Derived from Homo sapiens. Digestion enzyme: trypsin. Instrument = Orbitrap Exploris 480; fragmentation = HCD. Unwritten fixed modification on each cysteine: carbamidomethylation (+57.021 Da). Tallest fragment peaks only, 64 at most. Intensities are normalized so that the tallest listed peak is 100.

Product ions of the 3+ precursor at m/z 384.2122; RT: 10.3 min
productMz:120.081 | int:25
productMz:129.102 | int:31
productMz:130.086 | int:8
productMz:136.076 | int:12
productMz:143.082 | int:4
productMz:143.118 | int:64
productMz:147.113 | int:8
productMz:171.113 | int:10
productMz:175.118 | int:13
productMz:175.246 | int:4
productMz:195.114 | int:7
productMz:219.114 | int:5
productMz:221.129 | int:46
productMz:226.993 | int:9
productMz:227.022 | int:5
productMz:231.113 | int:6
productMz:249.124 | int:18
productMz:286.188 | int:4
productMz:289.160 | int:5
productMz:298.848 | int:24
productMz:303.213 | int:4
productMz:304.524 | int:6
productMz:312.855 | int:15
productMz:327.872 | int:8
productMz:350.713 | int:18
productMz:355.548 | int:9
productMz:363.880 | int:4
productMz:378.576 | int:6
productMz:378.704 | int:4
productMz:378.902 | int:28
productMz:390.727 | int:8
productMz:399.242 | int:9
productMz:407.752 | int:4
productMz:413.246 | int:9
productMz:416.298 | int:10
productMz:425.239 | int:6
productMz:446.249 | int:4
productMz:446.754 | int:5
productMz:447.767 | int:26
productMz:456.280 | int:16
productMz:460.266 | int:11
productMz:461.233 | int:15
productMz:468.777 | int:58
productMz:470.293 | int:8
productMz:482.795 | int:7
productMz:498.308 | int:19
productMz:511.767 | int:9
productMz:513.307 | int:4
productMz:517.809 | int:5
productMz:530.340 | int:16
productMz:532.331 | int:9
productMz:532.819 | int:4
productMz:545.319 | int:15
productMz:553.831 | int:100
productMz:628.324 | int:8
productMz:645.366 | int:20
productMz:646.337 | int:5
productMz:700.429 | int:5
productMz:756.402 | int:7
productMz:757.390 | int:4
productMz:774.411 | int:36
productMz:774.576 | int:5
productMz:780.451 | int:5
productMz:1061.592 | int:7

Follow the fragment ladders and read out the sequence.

The uncharged mass of the precursor at m/z 384.2122 (3+) is 1149.615 Da.

y ladder as read from the C-terminus, with water plus a proton (19.018) as the base:
y1 147.113: +128.095 = K
y2 303.213: +156.100 = R
y3 416.298: +113.085 = L/I
y4 530.340: +114.042 = N
y5 645.366: +115.026 = D
y6 774.411: +129.045 = E
Taking the last y ion from MH+ leaves 376.21 = a gap, left open

Putting the steps together: [376.21 Da]EDNLRK. This is not a full sequence. Mass does not tell L from I, so L stands for either.

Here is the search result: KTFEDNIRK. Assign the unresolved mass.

KTF accounts for the 376.21 gap (calc. 376.211).
Peptide mass: 1149.614 Da (calculated).

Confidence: 99%
Fragment matches:
774.411 → y_6
129.102 → y_1-H2O
120.081 → F immonium
645.366 → y_5
530.340 → y_4
416.298 → y_3
511.767 → y_8^2+
130.086 → y_1-NH3
147.113 → y_1
756.402 → y_6-H2O
378.704 → y_6-H2O^2+
303.213 → y_2
286.188 → y_2-NH3